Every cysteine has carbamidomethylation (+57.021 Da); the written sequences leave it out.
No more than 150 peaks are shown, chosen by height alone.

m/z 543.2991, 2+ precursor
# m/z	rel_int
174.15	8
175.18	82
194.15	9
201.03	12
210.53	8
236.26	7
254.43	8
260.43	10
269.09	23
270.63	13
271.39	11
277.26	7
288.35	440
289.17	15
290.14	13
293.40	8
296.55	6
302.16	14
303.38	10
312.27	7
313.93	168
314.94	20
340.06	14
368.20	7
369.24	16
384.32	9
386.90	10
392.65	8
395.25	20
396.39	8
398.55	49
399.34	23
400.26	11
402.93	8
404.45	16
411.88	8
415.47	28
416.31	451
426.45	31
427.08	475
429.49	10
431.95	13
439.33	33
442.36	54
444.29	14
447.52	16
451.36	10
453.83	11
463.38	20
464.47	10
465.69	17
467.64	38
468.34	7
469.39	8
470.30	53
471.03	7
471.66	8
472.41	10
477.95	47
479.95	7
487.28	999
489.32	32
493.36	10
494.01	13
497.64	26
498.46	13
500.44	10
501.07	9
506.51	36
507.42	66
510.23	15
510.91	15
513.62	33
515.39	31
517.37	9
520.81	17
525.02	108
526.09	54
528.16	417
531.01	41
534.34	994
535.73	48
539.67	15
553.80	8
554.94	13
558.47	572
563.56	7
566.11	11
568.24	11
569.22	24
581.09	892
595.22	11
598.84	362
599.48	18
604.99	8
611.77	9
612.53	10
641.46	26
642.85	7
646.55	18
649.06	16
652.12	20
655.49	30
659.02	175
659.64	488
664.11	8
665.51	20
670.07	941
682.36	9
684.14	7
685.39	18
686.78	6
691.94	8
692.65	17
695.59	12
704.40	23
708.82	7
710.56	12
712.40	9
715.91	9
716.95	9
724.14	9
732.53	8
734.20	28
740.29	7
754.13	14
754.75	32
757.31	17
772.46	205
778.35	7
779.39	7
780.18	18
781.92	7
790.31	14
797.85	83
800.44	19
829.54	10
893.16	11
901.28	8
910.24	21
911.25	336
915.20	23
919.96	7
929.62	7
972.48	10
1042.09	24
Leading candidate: [Acetyl]-AAELTAAQLR, 99%
Elemental formula: C46H80N14O16
Calculated mass: 1084.5877 Da
Precursor mass error: -3.7 ppm
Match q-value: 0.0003
Assignments: y1 175.18; y2 288.35; y3 416.31; y4 487.28; y5 558.47; y6 659.64; y7 772.46; b3 313.93; b4 427.08; b5 528.16; b7 670.07; b9 911.25; y4-NH3 470.30; y6-H2O 641.46; precursor-H2O++ 534.34

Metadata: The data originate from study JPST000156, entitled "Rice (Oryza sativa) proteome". The sample under study is from Oryza sativa. Sample details: material: undifferentiated cultured cells; extract: tryptic digest; fraction: IEF fraction 1. Peptides were generated by digestion with trypsin. The spectra were recorded on LTQ Orbitrap. Expect fragment mass errors of up to 0.5 m/z.